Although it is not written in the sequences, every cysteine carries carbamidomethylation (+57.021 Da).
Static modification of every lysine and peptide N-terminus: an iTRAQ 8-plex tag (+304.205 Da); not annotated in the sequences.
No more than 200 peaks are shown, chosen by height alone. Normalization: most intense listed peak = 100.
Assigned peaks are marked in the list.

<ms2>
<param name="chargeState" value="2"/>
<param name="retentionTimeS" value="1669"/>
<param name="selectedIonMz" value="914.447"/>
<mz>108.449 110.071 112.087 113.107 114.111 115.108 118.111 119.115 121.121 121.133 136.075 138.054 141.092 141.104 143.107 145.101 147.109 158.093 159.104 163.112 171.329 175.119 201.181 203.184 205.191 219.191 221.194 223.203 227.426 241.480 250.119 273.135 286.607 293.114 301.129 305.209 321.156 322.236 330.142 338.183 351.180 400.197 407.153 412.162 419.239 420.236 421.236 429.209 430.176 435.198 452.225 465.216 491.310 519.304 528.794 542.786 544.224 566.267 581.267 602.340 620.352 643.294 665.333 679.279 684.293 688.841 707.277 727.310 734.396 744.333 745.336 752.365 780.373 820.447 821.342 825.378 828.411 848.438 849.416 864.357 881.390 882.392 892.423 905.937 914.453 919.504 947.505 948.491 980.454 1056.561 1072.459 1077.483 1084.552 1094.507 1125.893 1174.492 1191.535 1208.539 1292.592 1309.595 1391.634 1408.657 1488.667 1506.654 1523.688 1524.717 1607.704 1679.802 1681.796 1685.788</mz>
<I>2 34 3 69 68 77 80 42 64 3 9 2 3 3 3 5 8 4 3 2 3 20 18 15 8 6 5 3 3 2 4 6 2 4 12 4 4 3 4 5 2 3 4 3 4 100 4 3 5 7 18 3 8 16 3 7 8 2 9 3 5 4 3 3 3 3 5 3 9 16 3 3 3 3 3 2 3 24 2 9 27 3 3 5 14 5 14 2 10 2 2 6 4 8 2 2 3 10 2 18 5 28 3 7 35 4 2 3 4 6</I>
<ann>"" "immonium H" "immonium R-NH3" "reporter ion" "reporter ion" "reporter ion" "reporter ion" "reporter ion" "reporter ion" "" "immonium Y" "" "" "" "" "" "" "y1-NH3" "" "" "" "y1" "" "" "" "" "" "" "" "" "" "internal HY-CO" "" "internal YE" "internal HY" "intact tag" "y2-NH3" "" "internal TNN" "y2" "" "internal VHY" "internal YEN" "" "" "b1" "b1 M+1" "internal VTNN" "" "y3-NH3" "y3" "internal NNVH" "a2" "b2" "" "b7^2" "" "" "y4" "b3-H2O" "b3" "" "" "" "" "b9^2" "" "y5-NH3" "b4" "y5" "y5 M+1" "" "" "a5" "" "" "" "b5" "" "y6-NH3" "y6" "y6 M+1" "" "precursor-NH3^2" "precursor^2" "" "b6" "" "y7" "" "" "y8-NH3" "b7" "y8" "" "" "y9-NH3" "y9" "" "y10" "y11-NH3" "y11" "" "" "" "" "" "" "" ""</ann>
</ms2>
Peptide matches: {"DVTNNVHYENYR": 0.99}
Modified residues: only the fixed ones
Calculated monoisotopic mass: 1826.8854 Da
Intensity explained: 79%
Cleavages seen: 11 of 11
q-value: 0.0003
Neutral mass: 1826.879 Da

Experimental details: Biological source: Capra hircus. Sample conditions: strain: Anhui white goat; material: ovary; itraq mix: prepubertal and pubertal ovaries. Protein digestion was performed with trypsin. Recorded on Q Exactive HF.